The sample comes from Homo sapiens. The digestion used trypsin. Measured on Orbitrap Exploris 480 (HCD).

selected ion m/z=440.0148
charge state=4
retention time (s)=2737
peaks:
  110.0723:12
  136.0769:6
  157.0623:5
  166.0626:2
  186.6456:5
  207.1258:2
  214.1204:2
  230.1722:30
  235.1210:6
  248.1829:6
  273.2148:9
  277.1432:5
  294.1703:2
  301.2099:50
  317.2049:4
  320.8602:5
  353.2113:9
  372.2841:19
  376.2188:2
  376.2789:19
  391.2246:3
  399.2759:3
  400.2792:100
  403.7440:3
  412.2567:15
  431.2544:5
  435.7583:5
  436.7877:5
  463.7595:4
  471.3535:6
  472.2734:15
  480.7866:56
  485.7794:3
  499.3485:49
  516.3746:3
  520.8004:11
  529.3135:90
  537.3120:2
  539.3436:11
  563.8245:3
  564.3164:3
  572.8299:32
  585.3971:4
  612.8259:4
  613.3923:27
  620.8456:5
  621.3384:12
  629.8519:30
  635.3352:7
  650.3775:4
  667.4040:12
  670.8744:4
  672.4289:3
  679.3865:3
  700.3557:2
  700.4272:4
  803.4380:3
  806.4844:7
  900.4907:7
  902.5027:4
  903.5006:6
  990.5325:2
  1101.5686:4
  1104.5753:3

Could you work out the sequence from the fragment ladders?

Taking the precursor at m/z 440.0148 with its charge of 4+, we get a neutral mass of 1756.030 Da.

y ladder from the C-terminus, baseline water + proton = 19.018:
y1 376.2789: +357.2611 = K(+229.16)
y2 539.3436: +163.0647 = Y
y3 667.4040: +128.0604 = Q
Delta mass, final y ion to intact peptide (MH+): 1089.63 = a gap, not read here

b series from the N-terminal end, starting value H+ (1.007):
b1 301.2099: +300.2026 = A with the terminal +229.16
b2 400.2792: +99.0693 = V
b3 499.3485: +99.0693 = V
b4 613.3923: +114.0438 = N
b5 700.4272: +87.0349 = S

Given the precursor mass, the b ion at 700.4272 and the y ion at 667.4040 break bonds that are 390.21 apart: a gap, not read here

So far the sequence reads [+229.1629]-AVVNS[390.21 Da]QYK[+229.1629], with masses in place of the unread parts.

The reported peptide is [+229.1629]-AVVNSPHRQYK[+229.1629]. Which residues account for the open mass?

The gap of 390.21 is PHR, calculated 390.213.
Its calculated mass is 1756.015 Da, and the precursor gives 1756.030.

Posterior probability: 0.99
Annotation:
mz,ion
376.2789,y1
539.3436,y2
667.4040,y3
412.2567,y4(2+)
480.7866,y5(2+)
320.8602,y5(3+)
529.3135,y6(2+)
353.2113,y6(3+)
572.8299,y7(2+)
629.8519,y8(2+)
679.3865,y9(2+)
301.2099,b1
400.2792,b2
499.3485,b3
613.3923,b4
700.4272,b5
650.3775,y3-17
806.4844,y4-17
403.7440,y4-17(2+)
472.2734,y5-17(2+)
520.8004,y6-17(2+)
563.8245,y7-18(2+)
564.3164,y7-17(2+)
620.8456,y8-18(2+)
621.3384,y8-17(2+)
670.8744,y9-17(2+)
537.3120,b8-17(2+)
273.2148,a1
372.2841,a2
471.3535,a3
585.3971,a4
672.4289,a5
435.7583,prec-17(4+)
207.1258,int(PH-28)
214.1204,int(VN)
235.1210,int(PH)
294.1703,int(HR)
391.2246,int(PHR)
110.0723,Imm-H
136.0769,Imm-Y
230.1722,cleaved tag